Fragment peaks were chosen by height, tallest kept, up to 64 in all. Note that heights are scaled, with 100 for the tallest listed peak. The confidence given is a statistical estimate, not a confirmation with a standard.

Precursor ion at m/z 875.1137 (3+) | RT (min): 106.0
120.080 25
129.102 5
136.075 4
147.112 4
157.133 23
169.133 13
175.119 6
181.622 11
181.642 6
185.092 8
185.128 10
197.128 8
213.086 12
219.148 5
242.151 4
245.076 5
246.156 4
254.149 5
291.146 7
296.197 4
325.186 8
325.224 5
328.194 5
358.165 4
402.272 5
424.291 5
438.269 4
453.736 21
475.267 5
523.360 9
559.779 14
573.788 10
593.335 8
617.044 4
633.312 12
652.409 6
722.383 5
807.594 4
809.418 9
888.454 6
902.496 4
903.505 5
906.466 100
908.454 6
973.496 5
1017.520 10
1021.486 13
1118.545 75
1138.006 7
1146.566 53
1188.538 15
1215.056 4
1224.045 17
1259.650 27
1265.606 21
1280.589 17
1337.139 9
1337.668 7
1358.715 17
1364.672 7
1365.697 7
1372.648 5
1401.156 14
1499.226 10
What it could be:
- KPVVVESYDEIVFPDPSESFLAR	almost certain
Modifications: none
Molecular formula: C121H183N27O38
Theoretical neutral mass: 2622.3217 Da
Precursor error: -0.9 ppm
Matched intensity: 73%
Cleavages seen: 17 of 22
Measured neutral mass: 2622.319 Da
Stretches of unproven order: K1-V3, S7-Y8, S19-L21
Fragment annotation: 175.119 = y1, 246.156 = y2, 593.335 = y5, 722.383 = y6, 809.418 = y7, 906.466 = y8, 453.736 = y8++, 1021.486 = y9, 1118.545 = y10, 559.779 = y10++, 1265.606 = y11, 633.312 = y11++, 1364.672 = y12, 325.224 = b3, 424.291 = b4, 523.360 = b5, 652.409 = b6, 902.496 = b8, 1017.520 = b9, 1146.566 = b10, 573.788 = b10++, 1259.650 = b11, 1358.715 = b12, 888.454 = y8-H2O, 157.133 = int LA-CO, 169.133 = int PV-CO, 185.092 = int PS, 185.128 = int LA, 197.128 = int PV, 213.086 = int PD, 245.076 = int DE, 296.197 = int PVV, 120.080 = immonium F, 136.075 = immonium Y, 903.505 = b8 isotope

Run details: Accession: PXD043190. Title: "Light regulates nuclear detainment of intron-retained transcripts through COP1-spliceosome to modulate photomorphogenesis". Sample: Arabidopsis thaliana. Conditions of this sample: genotype: DCS3 overexpression (HA tag); treatment: immunoprecipitation bait DCS3 (HA tag). Digestion was done with trypsin. Acquisition details: instrument Orbitrap Fusion, fragmentation HCD.